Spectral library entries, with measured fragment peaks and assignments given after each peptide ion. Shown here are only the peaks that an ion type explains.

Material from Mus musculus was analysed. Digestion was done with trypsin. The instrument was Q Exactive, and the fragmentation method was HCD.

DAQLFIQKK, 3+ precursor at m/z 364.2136
84.0452 20 imm Q-NH3
84.0816 34 imm K-NH3
86.0973 61 imm L/I
88.0401 40 a1
101.0716 23 imm Q
120.0813 88 imm F
129.1027 39 y1-H2O
130.0867 16 y1-NH3
147.1132 26 y1
159.0768 100 a2
187.0719 24 b2
200.1034 11 AQ internal
214.1553 11 QL-CO internal
233.1654 24 LF-CO internal
242.1504 11 QL internal
261.1603 10 LF internal
275.2085 18 y2
315.1306 9 b3
332.2138 21 y5 2+
385.2563 15 y3-H2O
386.2399 17 y3-NH3
388.7560 17 y6 2+
403.2673 17 y3
444.2737 70 y7-NH3 2+
516.3518 31 y4
663.4199 29 y5
776.5066 7 y6
Assignment confidence: 0.99

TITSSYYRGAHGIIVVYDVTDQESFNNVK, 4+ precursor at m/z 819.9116
244.0935 7 DQ internal
246.1815 5 y2
279.0971 9 YD internal
345.1403 6 TDQ internal
360.2244 7 y3
378.1674 5 VYD internal
474.2659 10 y4
540.7495 5 y9 2+
619.3009 7 b11 2+
621.3335 15 y5
647.8157 14 b12 2+
690.3589 11 y6-H2O
704.3570 23 b13 2+
708.3682 53 y6
760.8992 43 b14 2+
810.4341 49 b15 2+
837.4105 30 y7
859.9670 48 b16 2+
941.4965 8 b17 2+
947.4648 5 y8-H2O
948.4531 13 y8-NH3
965.4724 16 y8
999.0114 100 b18 2+
1048.5477 17 b19 2+
1063.4790 7 y9-NH3
1080.4956 22 y9
1100.5375 6 b10
1156.5837 7 b21 2+
1157.0956 11 b21 2+ isotope
1164.5197 7 y10-NH3
1181.5436 20 y10
1237.6024 5 b11
1407.6932 5 b13
Assignment confidence: 0.99

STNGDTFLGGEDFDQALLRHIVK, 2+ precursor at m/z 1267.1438
359.2656 8 y3
496.3269 28 y4
652.4316 26 y5
705.2940 8 b7-H2O
765.5222 9 y6
818.3769 18 b8-H2O
836.3805 25 b8
849.4521 9 y15 2+
878.5956 9 y7
949.6242 11 y8
979.5359 11 y17 2+
1030.0576 93 y18 2+
1077.6903 73 y9
1088.0076 61 b20 2+
1116.0819 18 y20 2+
1144.5502 70 b21 2+
1173.1041 24 y21 2+
1194.0919 93 b22 2+
1258.1458 72 precursor-H2O 2+
1339.7950 46 y11
1454.8209 26 y12
1456.5975 29 b14
1640.8965 23 y14
1697.9088 100 y15
1810.9865 37 y16
Assignment confidence: 0.99

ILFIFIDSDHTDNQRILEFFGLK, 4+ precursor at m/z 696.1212
199.1806 72 a2
227.1755 43 b2
233.1649 100 LF-CO internal
261.1599 54 LF internal
317.2186 8 y3
374.2438 19 b3
376.1870 6 FID internal
408.2282 16 FIF internal
464.2874 5 y4
611.3557 8 y5
640.6583 5 y16 3+
679.0015 13 y17 3+
682.8883 13 y11 2+
716.6959 20 y18 3+
740.4008 7 y6
765.7194 63 y19 3+
790.9264 9 y13 2+
803.4151 21 y20 3+
852.4370 22 y21 3+
859.4546 28 y14 2+
890.1291 4 y22 3+
916.9622 11 y15 2+
960.4847 28 y16 2+
1008.9945 6 y17-H2O 2+
1009.4880 9 y17-NH3 2+
1017.9997 66 y17 2+
1065.5382 4 y18-H2O 2+
1066.0306 6 y18-NH3 2+
1074.5422 40 y18 2+
1139.0726 6 y19-H2O 2+
1139.5677 10 y19-NH3 2+
1148.0752 60 y19 2+
1204.6232 4 y20 2+
1205.1176 8 y20 2+ isotope
1364.7673 5 y11
Assignment confidence: 0.99